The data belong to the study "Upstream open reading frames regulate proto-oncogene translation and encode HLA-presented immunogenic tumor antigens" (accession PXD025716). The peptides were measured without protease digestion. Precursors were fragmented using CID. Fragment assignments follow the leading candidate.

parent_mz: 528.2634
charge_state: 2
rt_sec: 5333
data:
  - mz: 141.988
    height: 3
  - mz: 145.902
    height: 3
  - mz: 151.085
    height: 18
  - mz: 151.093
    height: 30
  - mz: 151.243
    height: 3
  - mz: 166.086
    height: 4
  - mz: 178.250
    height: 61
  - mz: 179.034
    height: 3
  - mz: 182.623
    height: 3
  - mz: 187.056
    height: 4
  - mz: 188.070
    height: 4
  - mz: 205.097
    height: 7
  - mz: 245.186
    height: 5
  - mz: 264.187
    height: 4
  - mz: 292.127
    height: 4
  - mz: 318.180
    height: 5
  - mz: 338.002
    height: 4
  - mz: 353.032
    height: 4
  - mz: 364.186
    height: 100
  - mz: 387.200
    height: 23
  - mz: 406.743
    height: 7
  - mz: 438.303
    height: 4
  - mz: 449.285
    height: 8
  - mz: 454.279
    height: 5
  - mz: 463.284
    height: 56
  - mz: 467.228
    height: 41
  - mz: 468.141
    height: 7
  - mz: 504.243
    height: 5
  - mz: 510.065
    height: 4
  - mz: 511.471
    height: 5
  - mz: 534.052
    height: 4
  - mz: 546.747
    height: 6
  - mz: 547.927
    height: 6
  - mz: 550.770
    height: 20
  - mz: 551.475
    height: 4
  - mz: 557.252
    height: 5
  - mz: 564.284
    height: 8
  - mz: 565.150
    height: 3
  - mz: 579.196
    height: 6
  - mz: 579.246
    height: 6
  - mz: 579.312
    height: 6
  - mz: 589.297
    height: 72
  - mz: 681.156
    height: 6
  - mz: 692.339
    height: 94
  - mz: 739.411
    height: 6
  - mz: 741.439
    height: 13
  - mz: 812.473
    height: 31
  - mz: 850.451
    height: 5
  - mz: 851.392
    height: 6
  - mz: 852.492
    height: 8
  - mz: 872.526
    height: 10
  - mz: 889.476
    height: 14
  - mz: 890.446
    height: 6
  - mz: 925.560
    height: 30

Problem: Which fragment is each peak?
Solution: {"y1 +F": 166.086, "y3 +PT": 364.186, "y5 +PQ": 589.297, "b4": 467.228, "b5 +P": 564.284, "b6 +Q": 692.339, "b8 +PT": 890.446}

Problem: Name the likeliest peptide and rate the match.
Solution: ATFFPQPTF
Confidence: very high, 98%

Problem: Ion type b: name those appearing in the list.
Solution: b4, b5, b6 and b8.

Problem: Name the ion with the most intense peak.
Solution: m/z 364.186 = y3; the last 3 residues (PTF), charge 1+.

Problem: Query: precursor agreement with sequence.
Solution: With a calculated m/z of 528.2635, the error comes to -0.1 ppm.